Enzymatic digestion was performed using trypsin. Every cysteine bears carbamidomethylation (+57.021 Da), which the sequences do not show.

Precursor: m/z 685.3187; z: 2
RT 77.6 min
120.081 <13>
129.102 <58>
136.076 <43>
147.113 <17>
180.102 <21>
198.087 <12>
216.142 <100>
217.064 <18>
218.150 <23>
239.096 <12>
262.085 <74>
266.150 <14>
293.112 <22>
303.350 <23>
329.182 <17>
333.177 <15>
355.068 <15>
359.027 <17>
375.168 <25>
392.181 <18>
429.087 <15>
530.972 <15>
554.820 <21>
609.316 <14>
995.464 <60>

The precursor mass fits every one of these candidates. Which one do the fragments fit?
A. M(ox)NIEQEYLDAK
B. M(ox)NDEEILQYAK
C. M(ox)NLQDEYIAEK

M(ox)NIEQEYLDAK (A). A count of matched b and y ions gives 7 for A, 3 for B and 4 for C.

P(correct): 99%
Fragment ions: y1 = 147.113 | y2 = 218.150 | y3 = 333.177 | y5 = 609.316 | y8 = 995.464 | b2 = 262.085 | b3 = 375.168 | y1-H2O = 129.102 | b2-CH4SO = 198.087 | internal YLD = 392.181 | immonium Y = 136.076